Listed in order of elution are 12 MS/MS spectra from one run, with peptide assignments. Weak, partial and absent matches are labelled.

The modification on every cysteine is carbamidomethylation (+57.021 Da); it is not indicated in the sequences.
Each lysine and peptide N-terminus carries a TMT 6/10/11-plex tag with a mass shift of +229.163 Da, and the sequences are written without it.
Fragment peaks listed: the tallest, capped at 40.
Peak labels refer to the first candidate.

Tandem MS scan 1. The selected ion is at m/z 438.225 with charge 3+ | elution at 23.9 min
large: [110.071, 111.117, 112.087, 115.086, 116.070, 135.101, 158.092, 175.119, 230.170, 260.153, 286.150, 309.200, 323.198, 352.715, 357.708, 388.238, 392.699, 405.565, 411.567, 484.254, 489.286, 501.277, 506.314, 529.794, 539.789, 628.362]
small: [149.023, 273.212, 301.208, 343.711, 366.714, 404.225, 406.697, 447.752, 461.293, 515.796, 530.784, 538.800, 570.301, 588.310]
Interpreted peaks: [(112.087, "immonium R-NH3"), (158.092, "y1-NH3"), (175.119, "y1"), (230.170, "whole tag"), (273.212, "a1"), (286.150, "y2-NH3"), (301.208, "b1"), (323.198, "b4 2+"), (357.708, "b5-H3PO4 2+"), (388.238, "b2"), (404.225, "y3"), (405.565, "parent-H3PO4 3+"), (406.697, "b5 2+"), (461.293, "a3"), (484.254, "y4-NH3"), (489.286, "b3"), (501.277, "y4"), (570.301, "y5-H3PO4"), (628.362, "b4-NH3")]
Candidate: ASTRS[Phospho]PTQR (confident, 99%)
Mods: phosphorylation on S5; Source protein: Pleckstrin homology domain-containing family M member 2 (PLEKHM2, Q8IWE5); Protein's organism: Homo sapiens

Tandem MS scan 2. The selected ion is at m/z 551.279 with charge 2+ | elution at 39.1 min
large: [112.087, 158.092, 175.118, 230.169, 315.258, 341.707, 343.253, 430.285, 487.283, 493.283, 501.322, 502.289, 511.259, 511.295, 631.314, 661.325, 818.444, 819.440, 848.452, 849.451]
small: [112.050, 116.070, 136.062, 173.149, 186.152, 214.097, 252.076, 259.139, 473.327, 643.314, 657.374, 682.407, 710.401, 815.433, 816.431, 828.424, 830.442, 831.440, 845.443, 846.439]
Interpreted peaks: [(112.087, "immonium R-NH3"), (158.092, "y1-NH3"), (175.118, "y1"), (230.169, "whole tag"), (259.139, "y2-NH3"), (315.258, "a1"), (343.253, "b1"), (430.285, "b2"), (473.327, "a3"), (501.322, "b3"), (502.289, "parent-H3PO4 2+"), (657.374, "b5-H3PO4"), (661.325, "y7-H3PO4")]
Candidate: ISASS[Phospho]ATR (possible, 55%); else ISAS[Phospho]SATR (possible, 40%)
Source protein: Paxillin (PXN, P49023); Protein's organism: Homo sapiens

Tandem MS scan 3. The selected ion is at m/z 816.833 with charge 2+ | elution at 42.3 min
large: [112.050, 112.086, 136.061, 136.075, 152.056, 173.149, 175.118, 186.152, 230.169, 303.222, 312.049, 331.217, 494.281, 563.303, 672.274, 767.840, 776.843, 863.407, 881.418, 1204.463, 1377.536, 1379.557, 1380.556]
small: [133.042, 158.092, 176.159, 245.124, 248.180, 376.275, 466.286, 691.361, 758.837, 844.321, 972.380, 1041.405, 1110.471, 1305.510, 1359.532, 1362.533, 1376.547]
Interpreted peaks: [(112.086, "immonium R-NH3"), (133.042, "immonium C(cam)"), (136.075, "immonium Y"), (158.092, "y1-NH3"), (175.118, "y1"), (230.169, "whole tag"), (245.124, "y2-NH3"), (303.222, "a1"), (331.217, "b1"), (466.286, "a2"), (494.281, "b2"), (563.303, "b3-H3PO4"), (672.274, "y5"), (691.361, "b4-H3PO4"), (767.840, "parent-H3PO4 2+"), (844.321, "y7"), (863.407, "b6-H3PO4"), (972.380, "y8"), (1041.405, "y9-H3PO4"), (1110.471, "b8-H3PO4"), (1204.463, "y10-H3PO4")]
Candidate: TYS[Phospho]QGDCSYSR (confident, 99%)
Mods: phosphorylation on S3; Source protein: DnaJ homolog subfamily C member 30, mitochondrial (DNAJC30, Q96LL9); Protein's organism: Homo sapiens

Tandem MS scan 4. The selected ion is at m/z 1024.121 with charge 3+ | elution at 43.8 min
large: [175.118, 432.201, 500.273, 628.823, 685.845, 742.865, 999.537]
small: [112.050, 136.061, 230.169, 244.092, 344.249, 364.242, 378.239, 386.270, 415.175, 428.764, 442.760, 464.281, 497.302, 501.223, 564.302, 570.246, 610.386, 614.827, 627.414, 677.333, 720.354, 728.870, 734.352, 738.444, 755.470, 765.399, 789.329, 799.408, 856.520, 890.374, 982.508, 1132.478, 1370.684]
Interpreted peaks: [(175.118, "y1"), (230.169, "whole tag"), (244.092, "int DQ"), (378.239, "b4 2+"), (386.270, "b1"), (415.175, "y3-NH3"), (432.201, "y3"), (442.760, "b5 2+"), (497.302, "b2-NH3"), (500.273, "b6 2+"), (501.223, "y4-H3PO4"), (564.302, "b7 2+"), (610.386, "b3-NH3"), (627.414, "b3"), (628.823, "b8 2+"), (677.333, "b9-NH3 2+"), (685.845, "b9 2+"), (734.352, "b10-NH3 2+"), (738.444, "b4-NH3"), (742.865, "b10 2+"), (755.470, "b4"), (789.329, "y7-H3PO4"), (799.408, "b11 2+"), (890.374, "y8-H3PO4"), (982.508, "b6-NH3"), (999.537, "b6"), (1132.478, "y10-H3PO4"), (1370.684, "b9")]
Candidate: RQLQEDQENNLQDNQTSNSS[Phospho]PCR (probable, 95%)
Mods: phosphorylation on S20; Source protein: PHD finger protein 3 (PHF3, Q92576); Protein's organism: Homo sapiens

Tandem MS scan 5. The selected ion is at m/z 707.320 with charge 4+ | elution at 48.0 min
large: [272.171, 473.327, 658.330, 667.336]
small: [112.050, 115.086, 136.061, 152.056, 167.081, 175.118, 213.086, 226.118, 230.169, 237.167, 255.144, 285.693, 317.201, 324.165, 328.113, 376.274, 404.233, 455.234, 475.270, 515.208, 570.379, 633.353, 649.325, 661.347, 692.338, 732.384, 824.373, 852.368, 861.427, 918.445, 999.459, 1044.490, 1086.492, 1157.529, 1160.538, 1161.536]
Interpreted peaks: [(230.169, "whole tag"), (237.167, "y2 2+"), (285.693, "y3 2+"), (317.201, "b1"), (328.113, "int DPD"), (376.274, "y1"), (404.233, "b2"), (473.327, "y2"), (515.208, "int PQSSD"), (570.379, "y3"), (692.338, "b6"), (824.373, "a7"), (852.368, "b7")]
Candidate: SSGSSGCPS[Phospho]PTPQSSDPDDTPPK (unlikely, 35%); else SSGSSGCPSPTPQSSDPDDT[Phospho]PPK (unlikely, 20%); else SSGSSGCPSPT[Phospho]PQSSDPDDTPPK (unlikely, 20%); else SSGSSGCPSPTPQSS[Phospho]DPDDTPPK (unlikely, 10%)

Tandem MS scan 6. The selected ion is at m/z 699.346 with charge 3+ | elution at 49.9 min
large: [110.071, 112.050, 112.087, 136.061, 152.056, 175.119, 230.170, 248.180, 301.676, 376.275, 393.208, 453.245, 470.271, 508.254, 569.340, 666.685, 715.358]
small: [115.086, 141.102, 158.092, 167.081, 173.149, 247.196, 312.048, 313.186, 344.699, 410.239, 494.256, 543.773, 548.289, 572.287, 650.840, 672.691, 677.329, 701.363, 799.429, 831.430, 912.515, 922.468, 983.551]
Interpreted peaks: [(112.087, "immonium R-NH3"), (158.092, "y1-NH3"), (175.119, "y1"), (230.170, "whole tag"), (301.676, "b3 2+"), (393.208, "b5-H3PO4 2+"), (453.245, "y4-NH3"), (470.271, "y4"), (508.254, "b7-H3PO4 2+"), (543.773, "b8-H3PO4 2+"), (548.289, "y10-NH3 2+"), (569.340, "y5"), (650.840, "b10-H3PO4 2+"), (666.685, "parent-H3PO4 3+"), (715.358, "b11-H3PO4 2+"), (799.429, "y7"), (912.515, "y8"), (983.551, "y9")]
Candidate: SERNS[Phospho]TEALTEVPPTR (probable, 90%); else SERNST[Phospho]EALTEVPPTR (unlikely, 5%)
Mods: phosphorylation on S5; Source protein: E3 ubiquitin-protein ligase RLIM (RLIM, Q9NVW2); Protein's organism: Homo sapiens

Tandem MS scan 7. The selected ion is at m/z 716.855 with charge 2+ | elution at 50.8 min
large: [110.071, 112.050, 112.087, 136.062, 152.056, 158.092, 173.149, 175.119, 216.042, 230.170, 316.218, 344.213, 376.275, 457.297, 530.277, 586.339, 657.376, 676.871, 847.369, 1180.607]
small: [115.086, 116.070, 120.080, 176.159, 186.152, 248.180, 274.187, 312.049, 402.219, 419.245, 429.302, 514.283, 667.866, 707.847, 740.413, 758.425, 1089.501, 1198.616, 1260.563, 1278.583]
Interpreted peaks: [(112.087, "immonium R-NH3"), (158.092, "y1-NH3"), (175.119, "y1"), (216.042, "immonium Y(ph)"), (230.170, "whole tag"), (274.187, "y2"), (316.218, "a1"), (344.213, "b1"), (429.302, "a2"), (457.297, "b2"), (586.339, "b3"), (657.376, "b4"), (667.866, "parent-H3PO4 2+"), (707.847, "parent-H2O 2+"), (740.413, "b5-H2O"), (758.425, "b5"), (847.369, "y7"), (1089.501, "y9")]
Candidate: NLEATY[Phospho]GTVR (likely, 80%); else NLEATYGT[Phospho]VR (unlikely, 15%)
Source protein: Ankyrin repeat domain-containing protein 26 (ANKRD26, Q9UPS8); Protein's organism: Homo sapiens

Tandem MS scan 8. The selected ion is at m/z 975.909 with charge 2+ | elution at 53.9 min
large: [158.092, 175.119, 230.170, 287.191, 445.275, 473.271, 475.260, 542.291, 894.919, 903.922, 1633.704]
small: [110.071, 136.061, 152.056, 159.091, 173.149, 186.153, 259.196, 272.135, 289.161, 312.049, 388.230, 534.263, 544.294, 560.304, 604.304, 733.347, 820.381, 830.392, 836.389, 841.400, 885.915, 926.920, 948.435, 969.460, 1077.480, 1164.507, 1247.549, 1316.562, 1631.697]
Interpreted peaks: [(158.092, "y1-NH3"), (159.091, "immonium W"), (175.119, "y1"), (230.170, "whole tag"), (259.196, "a1"), (272.135, "y3-NH3"), (287.191, "b1"), (289.161, "y3"), (388.230, "y4"), (445.275, "a2"), (473.271, "b2"), (475.260, "y5"), (542.291, "b3-H3PO4"), (604.304, "y6"), (733.347, "y7"), (820.381, "y8"), (926.920, "parent-H3PO4 2+"), (948.435, "y9"), (1077.480, "y10"), (1164.507, "y11"), (1247.549, "y12-CH4SO")]
Candidate: GWS[Phospho]M[Oxidation]SEQSEESVGGR (likely, 80%); else GWSM[Oxidation]S[Phospho]EQSEESVGGR (unlikely, 20%)
Source protein: LIM domain and actin-binding protein 1 (LIMA1, Q9UHB6); Protein's organism: Homo sapiens

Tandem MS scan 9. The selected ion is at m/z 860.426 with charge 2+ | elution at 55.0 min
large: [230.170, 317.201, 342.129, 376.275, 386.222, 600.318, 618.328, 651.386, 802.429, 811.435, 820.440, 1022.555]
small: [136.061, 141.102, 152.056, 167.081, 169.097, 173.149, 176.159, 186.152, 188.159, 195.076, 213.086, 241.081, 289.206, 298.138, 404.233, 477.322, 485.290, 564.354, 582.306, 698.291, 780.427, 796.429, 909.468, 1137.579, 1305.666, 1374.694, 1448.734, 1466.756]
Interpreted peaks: [(230.170, "whole tag"), (289.206, "a1"), (317.201, "b1"), (376.275, "y1"), (386.222, "b2-H3PO4"), (477.322, "y2"), (485.290, "b3-H3PO4"), (564.354, "y3"), (600.318, "b4-H3PO4"), (651.386, "y4"), (698.291, "b4"), (780.427, "y5"), (811.435, "parent-H3PO4 2+"), (909.468, "y6"), (1022.555, "y7"), (1137.579, "y8"), (1305.666, "y10-H3PO4")]
Candidate: SS[Phospho]VDLEESSTK (confident, 99%)
Mods: phosphorylation on S2; Source protein: Biorientation of chromosomes in cell division protein 1-like 1 (BOD1L1, Q8NFC6); Protein's organism: Homo sapiens

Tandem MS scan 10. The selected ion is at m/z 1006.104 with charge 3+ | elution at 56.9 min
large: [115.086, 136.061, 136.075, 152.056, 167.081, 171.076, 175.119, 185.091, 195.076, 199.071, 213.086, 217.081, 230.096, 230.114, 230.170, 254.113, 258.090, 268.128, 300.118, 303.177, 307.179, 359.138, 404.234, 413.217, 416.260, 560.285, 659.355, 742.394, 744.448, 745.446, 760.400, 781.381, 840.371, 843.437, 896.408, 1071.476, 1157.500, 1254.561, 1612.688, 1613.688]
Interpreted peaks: [(136.075, "immonium Y"), (167.081, "int PS-H2O"), (175.119, "y1"), (185.091, "int PS"), (199.071, "int SE-H2O"), (217.081, "int SE"), (230.096, "int PC-CO"), (230.114, "int TQ"), (230.170, "whole tag"), (258.090, "int PC"), (303.177, "y2"), (359.138, "int PCT"), (404.234, "b2"), (416.260, "y3"), (560.285, "b4-H3PO4"), (659.355, "b5-H3PO4"), (760.400, "b6-H3PO4"), (781.381, "y6"), (840.371, "b6-H2O"), (896.408, "y7"), (1157.500, "y10"), (1254.561, "y11"), (1612.688, "y14"), (1613.688, "y14 isotope")]
Candidate: SSSS[Phospho]VTTSETQPCTPSSSDYSDLQR (possible, 50%); else SSS[Phospho]SVTTSETQPCTPSSSDYSDLQR (possible, 45%)
Source protein: Vasodilator-stimulated phosphoprotein (VASP, P50552); Protein's organism: Homo sapiens

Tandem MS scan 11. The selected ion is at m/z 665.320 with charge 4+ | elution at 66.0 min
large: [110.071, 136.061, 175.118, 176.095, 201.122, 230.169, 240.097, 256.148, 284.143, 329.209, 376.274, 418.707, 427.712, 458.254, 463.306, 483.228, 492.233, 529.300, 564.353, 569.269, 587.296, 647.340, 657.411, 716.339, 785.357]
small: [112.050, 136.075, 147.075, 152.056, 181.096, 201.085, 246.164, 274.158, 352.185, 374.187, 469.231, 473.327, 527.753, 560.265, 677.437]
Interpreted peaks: [(230.169, "whole tag"), (376.274, "y1"), (458.254, "b2"), (463.306, "y2"), (564.353, "y3"), (587.296, "b3"), (677.437, "y4"), (716.339, "b4"), (785.357, "b5-H3PO4")]
Candidate: NNEES[Phospho]PTATVAEQGEDITSK (probable, 90%)
Mods: phosphorylation on S5; Source protein: Peptidyl-prolyl cis-trans isomerase FKBP5 (FKBP5, Q13451); Protein's organism: Homo sapiens

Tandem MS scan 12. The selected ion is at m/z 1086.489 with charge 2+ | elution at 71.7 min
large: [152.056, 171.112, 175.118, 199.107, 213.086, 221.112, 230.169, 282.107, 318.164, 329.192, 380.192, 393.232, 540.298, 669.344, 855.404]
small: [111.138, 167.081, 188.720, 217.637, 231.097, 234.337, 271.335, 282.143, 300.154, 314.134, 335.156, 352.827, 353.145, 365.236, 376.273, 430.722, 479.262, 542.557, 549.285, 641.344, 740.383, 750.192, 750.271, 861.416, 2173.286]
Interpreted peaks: [(221.112, "y2"), (230.169, "whole tag"), (300.154, "y3-H2O"), (314.134, "int DPT"), (318.164, "y3"), (365.236, "a1"), (380.192, "int PPGQ"), (393.232, "b1"), (479.262, "int PPGQV"), (540.298, "b2"), (641.344, "a3"), (669.344, "b3"), (740.383, "b4"), (750.271, "y7-H2O"), (855.404, "b5")]
Candidate: YFEADPPGQVAAS[Phospho]PDPTT (probable, 90%)
Mods: phosphorylation on S13; Source protein: 5-hydroxymethyl-dUMP N-hydrolase (DNPH1, O43598); Protein's organism: Homo sapiens

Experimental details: The sample was sourced from Homo sapiens. The study asks how pancreatic cancer cells adapt to pharmacologic inhibition of the amino acid transporter LAT1. MIA PaCa-2 cells were treated with the LAT1 inhibitor JPH203, and a second experiment combined it with the AKT inhibitor MK-2206. Each experiment is one TMT-multiplexed set: the phosphoproteomics set was enriched by IMAC and run as several fractions, and the combination set was run as two runs. For digestion, trypsin was used. MS used: Q Exactive.